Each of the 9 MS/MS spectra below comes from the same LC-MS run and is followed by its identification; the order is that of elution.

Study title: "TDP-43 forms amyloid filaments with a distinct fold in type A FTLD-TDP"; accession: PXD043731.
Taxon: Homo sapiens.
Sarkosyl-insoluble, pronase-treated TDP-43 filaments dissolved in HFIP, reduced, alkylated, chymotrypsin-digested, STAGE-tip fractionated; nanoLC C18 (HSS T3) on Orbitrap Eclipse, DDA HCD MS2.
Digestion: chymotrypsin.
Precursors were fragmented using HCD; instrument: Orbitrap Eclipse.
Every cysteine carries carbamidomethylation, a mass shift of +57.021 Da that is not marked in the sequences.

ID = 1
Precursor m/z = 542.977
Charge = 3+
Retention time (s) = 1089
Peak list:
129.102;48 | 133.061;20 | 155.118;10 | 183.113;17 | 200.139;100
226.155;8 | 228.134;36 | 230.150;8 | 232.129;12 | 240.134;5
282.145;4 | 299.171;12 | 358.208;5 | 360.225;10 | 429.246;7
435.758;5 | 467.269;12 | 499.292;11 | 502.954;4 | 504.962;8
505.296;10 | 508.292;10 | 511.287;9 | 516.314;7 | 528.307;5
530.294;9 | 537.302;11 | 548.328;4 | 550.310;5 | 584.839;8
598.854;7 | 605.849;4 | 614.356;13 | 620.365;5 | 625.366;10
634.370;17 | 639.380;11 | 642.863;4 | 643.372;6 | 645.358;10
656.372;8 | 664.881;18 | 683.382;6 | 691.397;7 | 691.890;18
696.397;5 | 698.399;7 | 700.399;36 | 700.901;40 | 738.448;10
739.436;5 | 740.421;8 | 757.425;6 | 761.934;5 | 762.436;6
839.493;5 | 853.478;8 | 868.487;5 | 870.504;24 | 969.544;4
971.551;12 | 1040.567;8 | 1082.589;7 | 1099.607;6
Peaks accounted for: 133.06 y1; 232.13 y2; 360.23 y3; 230.15 y4++; 516.31 y5; 645.36 y6; 870.50 y8; 435.76 y8++; 971.55 y9; 1099.61 y10; 550.31 y10++; 614.36 y11++; 664.88 y12++; 700.40 y13++; 467.27 y13+++; 504.96 y14+++; 228.13 b2; 299.17 b3; 656.37 b6; 757.43 b7; 698.40 b13++; 499.29 y5-NH3; 853.48 y8-NH3; 1082.59 y10-NH3; 605.85 y11-NH3++; 691.40 y13-H2O++; 691.89 y13-NH3++; 282.15 b3-NH3; 511.29 b5-NH3; 200.14 a2; 537.30 prec-NH3+++; 226.16 int. PK; 358.21 int. TKQ; 429.25 int. ATKQ; 639.38 int. PKEGVK; 505.30 y14+++ isotope; 700.90 y13++ isotope
Putative peptide: NLATKQTPKEGVKVN - 0.99
Theoretical neutral mass: 1625.9101 Da | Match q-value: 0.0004 | Species: Homo sapiens | Residues whose order the peaks leave open: P8-K9

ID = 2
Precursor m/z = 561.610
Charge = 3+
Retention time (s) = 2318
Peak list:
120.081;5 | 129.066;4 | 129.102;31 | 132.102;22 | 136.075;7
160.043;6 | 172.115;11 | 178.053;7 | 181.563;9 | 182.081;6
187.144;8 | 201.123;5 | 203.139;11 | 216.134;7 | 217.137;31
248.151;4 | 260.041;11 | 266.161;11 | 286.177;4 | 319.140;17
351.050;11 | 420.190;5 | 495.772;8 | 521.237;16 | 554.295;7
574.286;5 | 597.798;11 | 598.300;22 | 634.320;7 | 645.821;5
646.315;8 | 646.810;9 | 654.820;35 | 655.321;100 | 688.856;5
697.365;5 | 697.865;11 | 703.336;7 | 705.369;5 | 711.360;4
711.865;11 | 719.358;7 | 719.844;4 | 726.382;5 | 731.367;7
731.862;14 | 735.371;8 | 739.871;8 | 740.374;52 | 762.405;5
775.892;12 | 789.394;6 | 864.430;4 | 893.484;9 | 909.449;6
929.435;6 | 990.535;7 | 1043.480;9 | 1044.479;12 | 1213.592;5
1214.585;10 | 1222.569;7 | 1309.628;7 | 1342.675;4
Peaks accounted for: 182.08 y1; 319.14 y2; 420.19 y3; 521.24 y4; 634.32 y5; 735.37 y6; 1222.57 y11; 719.36 y13++; 775.89 y14++; 929.44 b9-H2O; 217.14 a2; 136.08 Y immonium
Putative peptide: MISKTGEAETITTHY with an M+1 precursor - 0.99
Theoretical neutral mass: 1680.8029 Da | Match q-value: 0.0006 | Residues whose order the peaks leave open: S3-K4, T5-E9

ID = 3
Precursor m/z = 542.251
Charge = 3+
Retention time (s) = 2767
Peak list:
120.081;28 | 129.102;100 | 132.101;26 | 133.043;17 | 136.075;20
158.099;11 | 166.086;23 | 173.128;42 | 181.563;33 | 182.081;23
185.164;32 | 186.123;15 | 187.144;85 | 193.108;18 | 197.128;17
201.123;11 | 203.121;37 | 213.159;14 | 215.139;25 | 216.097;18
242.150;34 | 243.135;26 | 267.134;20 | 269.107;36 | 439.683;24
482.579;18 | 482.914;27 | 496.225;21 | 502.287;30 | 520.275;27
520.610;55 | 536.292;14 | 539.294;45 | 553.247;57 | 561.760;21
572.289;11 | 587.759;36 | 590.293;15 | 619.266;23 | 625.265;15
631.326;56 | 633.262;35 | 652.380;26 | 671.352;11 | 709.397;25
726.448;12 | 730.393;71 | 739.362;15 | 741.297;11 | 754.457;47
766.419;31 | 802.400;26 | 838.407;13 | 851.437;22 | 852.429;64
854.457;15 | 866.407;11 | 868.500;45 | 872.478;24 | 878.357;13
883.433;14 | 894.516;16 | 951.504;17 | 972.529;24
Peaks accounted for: 132.10 y1; 269.11 b2; 741.30 b7; 878.36 b8; 439.68 b8++; 496.23 b9++; 553.25 b10++; 633.26 b11++; 242.15 y2-H2O; 243.14 y2-NH3; 133.04 C(cam) immonium
Putative peptide: HMATQGDHLNCVQL with an M+1 precursor - 0.99
Theoretical neutral mass: 1622.7293 Da | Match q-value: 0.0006 | Species: Homo sapiens | Residues whose order the peaks leave open: H1-M2, A3-D7, V12-Q13

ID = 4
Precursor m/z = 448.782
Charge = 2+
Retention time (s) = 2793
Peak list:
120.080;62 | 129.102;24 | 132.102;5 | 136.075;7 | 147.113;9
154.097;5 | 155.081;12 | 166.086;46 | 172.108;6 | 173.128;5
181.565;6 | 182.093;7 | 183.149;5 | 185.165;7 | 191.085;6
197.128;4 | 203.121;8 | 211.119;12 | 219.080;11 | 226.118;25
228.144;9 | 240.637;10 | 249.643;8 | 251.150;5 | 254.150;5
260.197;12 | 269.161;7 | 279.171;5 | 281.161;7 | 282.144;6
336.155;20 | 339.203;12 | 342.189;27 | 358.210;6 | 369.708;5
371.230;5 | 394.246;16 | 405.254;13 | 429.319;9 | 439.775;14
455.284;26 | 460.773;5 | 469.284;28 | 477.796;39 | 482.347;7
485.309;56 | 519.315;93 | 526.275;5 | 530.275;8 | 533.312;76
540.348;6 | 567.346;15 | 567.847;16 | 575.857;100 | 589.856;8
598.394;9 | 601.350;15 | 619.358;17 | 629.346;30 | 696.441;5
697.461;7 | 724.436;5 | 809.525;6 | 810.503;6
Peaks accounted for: 147.11 y1; 260.20 y2; 485.31 y4; 598.39 y5; 697.46 y6; 129.10 y1-H2O; 371.23 y3-NH3; 182.09 b2-H2O; 281.16 b3-H2O; 282.14 b3-NH3; 394.25 b4-H2O; 619.36 b6-H2O; 172.11 a2; 439.78 prec-H2O++
Putative peptide: QAVLPQIK - 0.95
Theoretical neutral mass: 895.5491 Da | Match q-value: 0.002 | Species: Homo sapiens | Residues whose order the peaks leave open: Q1-A2, P5-Q6

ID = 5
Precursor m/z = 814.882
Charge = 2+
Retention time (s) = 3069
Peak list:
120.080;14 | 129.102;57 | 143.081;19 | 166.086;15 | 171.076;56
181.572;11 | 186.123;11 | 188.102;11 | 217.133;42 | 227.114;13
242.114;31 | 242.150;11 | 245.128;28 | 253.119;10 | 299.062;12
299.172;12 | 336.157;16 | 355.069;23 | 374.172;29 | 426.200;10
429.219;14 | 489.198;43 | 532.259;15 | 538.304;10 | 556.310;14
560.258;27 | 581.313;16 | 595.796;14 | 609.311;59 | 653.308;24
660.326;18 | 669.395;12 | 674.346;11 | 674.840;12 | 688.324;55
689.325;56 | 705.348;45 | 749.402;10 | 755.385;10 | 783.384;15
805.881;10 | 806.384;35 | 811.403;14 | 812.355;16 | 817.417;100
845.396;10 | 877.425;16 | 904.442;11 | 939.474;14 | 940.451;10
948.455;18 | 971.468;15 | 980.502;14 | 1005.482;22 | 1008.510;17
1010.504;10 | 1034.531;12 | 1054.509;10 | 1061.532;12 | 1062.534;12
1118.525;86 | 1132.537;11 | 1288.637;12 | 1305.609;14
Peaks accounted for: 166.09 y1; 253.12 y2; 812.36 y7; 940.45 y8; 429.22 b4; 560.26 b5; 688.32 b6; 227.11 b2-NH3; 660.33 a6; 805.88 prec-NH3++; 120.08 F immonium; 689.33 b6 isotope; 806.38 prec-NH3++ isotope
Putative peptide: SRGQMQKPFEDASF with an M+1 precursor - 0.85
Theoretical neutral mass: 1626.7460 Da | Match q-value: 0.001 | Species: Homo sapiens | Residues whose order the peaks leave open: S1-Q4, P8-A12

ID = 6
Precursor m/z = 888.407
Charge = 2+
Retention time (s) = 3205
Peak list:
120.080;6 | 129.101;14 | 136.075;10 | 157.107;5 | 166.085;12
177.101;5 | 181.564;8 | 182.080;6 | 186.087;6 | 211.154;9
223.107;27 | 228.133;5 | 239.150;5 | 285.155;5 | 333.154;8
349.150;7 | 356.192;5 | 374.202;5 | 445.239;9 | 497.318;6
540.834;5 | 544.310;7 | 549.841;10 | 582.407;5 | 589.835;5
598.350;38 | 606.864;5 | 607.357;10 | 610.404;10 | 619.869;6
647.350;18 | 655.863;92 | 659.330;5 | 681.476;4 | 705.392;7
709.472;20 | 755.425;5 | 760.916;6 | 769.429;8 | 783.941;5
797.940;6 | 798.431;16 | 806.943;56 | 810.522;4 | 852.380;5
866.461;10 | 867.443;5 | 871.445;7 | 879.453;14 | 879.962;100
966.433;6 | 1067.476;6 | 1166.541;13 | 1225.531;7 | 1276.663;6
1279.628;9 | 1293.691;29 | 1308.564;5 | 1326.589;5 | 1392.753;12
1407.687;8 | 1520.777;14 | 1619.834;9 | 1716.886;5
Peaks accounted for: 166.09 y1; 223.11 y2; 374.20 b4; 445.24 b5; 544.31 b6; 659.33 b7; 1225.53 b13; 1326.59 b14; 333.15 y4-H2O; 285.16 b3-H2O; 356.19 b4-H2O; 1308.56 b14-H2O; 120.08 F immonium; 136.08 Y immonium
Putative peptide: SSKAAVN[+0.9840]GYSGSDTVGAGF - 0.90
Theoretical neutral mass: 1774.8010 Da | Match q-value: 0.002 | Species: Homo sapiens | Residues whose order the peaks leave open: S1-A4, G8-D13, V15-A17

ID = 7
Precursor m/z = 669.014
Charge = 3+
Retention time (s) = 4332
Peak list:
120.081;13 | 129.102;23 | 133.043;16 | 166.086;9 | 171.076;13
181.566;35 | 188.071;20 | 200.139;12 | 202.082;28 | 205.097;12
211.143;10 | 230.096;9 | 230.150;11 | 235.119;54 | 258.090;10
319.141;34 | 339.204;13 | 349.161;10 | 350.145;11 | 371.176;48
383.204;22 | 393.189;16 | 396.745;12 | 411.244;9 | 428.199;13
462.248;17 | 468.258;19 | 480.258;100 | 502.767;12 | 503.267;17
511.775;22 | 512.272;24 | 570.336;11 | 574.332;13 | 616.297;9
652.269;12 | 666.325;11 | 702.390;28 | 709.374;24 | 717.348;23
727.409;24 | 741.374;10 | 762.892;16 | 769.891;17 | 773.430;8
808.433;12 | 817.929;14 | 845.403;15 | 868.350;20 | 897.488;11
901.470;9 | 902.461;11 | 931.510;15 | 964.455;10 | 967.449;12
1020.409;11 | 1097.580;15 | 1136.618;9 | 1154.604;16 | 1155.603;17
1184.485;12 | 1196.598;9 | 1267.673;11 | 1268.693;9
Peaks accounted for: 383.20 y3; 480.26 y4; 666.33 y6; 967.45 y9; 1196.60 y11; 258.09 b2; 371.18 b3; 428.20 b4; 709.37 b7; 808.43 b8; 762.89 b15++; 462.25 y4-H2O; 133.04 a1; 230.10 a2; 339.20 int. LGPA; 349.16 int. PHN; 350.15 int. DPH
Putative peptide: CPLGPALVTKDSVADPHNL with an M+1 precursor - 0.99
Theoretical neutral mass: 2003.0146 Da | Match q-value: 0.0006 | Residues whose order the peaks leave open: C1-P2, P5-L7, T9-K10, D11-V13, A14-D15, H17-L19

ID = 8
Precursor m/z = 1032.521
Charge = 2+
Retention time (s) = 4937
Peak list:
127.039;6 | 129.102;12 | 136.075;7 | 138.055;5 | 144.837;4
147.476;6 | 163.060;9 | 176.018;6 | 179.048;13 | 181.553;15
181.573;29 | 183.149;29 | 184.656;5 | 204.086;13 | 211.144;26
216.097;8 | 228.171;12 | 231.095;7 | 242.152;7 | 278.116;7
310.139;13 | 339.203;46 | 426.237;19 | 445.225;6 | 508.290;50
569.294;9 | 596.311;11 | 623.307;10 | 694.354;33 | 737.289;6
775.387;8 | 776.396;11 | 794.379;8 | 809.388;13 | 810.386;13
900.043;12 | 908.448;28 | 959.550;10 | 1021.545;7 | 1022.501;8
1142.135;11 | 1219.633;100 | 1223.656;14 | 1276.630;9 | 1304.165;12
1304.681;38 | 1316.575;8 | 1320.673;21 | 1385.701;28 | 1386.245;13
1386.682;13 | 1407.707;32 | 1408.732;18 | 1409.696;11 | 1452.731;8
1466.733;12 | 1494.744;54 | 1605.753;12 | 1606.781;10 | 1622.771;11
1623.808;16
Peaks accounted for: 508.29 y4; 623.31 y5; 694.35 y6; 809.39 y7; 908.45 y8; 1021.55 y9; 1219.63 y11; 1320.67 y12; 1407.71 y13; 1494.74 y14; 1622.77 y15; 231.10 b2; 569.29 b5; 1605.75 y15-NH3; 310.14 b3-H2O; 183.15 int. PL-CO; 211.14 int. PL; 216.10 int. QS; 242.15 int. LQ; 339.20 int. PLQ; 426.24 int. PLQS; 136.08 Y immonium; 810.39 y7 isotope
Putative peptide: ETPLQSSTPTIVDADGRIY with an M+1 precursor - 0.99
Theoretical neutral mass: 2062.0219 Da | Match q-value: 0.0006 | Species: Homo sapiens | Residues whose order the peaks leave open: E1-T2, P3-L4, P9-T10, G16-Y19

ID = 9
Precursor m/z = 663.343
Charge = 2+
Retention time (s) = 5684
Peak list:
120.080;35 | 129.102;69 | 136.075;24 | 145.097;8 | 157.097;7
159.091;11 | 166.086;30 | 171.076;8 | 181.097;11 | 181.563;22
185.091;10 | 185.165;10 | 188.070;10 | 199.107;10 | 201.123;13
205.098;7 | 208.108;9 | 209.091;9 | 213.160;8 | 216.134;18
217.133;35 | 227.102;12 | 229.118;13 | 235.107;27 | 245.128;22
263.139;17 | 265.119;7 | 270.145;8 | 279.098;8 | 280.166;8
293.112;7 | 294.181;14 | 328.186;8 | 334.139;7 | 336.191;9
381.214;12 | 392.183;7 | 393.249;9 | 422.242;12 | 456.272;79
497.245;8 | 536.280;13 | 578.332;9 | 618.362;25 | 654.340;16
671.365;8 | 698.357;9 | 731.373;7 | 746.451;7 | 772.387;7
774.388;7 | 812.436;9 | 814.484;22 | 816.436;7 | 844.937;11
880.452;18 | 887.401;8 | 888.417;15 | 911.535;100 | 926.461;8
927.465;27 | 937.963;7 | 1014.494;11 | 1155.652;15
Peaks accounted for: 166.09 y1; 294.18 y2; 381.21 y3; 772.39 y6; 208.11 b2-H2O; 209.09 b2-NH3; 698.36 b6-H2O; 926.46 b8-H2O; 120.08 F immonium; 136.08 Y immonium; 927.47 b8-H2O isotope
Putative peptide: QPVIDYIDSKF with an M+1 precursor - 0.95
Theoretical neutral mass: 1323.6711 Da | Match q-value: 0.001 | Species: Homo sapiens | Residues whose order the peaks leave open: Q1-D5, Y6-D8